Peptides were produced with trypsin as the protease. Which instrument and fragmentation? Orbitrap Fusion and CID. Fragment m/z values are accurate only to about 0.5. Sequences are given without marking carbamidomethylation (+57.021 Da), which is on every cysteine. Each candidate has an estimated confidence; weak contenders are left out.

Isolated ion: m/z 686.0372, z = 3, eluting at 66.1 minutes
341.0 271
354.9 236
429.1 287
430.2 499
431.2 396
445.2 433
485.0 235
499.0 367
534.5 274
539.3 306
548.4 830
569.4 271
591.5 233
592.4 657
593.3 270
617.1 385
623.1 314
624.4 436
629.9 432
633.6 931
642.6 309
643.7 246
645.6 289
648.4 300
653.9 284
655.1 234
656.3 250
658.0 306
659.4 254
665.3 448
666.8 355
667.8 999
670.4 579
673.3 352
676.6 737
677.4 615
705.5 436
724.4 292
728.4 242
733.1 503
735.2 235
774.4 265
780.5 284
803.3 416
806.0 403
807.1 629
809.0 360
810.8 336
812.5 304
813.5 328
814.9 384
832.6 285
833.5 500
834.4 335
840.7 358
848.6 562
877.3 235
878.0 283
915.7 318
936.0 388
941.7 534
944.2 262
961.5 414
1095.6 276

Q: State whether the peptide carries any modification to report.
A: Yes. To be listed: oxidation on M14.

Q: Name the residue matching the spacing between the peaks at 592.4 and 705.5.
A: With a residue mass of 113.1, leucine or isoleucine (L/I) matches the gap of 113.1.

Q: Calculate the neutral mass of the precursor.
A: From (m/z − 1.00728) × 3 we get 2055.090 Da.

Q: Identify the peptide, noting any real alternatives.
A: GQNDRLQALVQQLM[Oxidation]AAQR (confident)

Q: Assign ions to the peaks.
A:
445.2: y4
592.4: y5
705.5: y6
833.5: y7
961.5: y8
623.1: y11(2+)
936.0: y16(2+)
812.5: b7
499.0: b9(2+)
1095.6: b10
676.6: b12(2+)
733.1: b13(2+)
877.3: b16(2+)
941.7: b17(2+)
656.3: a6
548.4: b10(2+) or y14(3+)
593.3: y5 M+1
834.4: y7 M+1

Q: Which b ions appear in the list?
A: b7, b9, b10, b12, b13, b16 and b17.

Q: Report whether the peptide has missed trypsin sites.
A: missed=1; after R5.

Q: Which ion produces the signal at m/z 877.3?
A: You are looking at b16(2+) at m/z 877.3, which corresponds to the first 16 residues (GQNDRLQALVQQLMAA), charge 2+.

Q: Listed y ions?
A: y4, y5, y6, y7, y8, y11 and y16.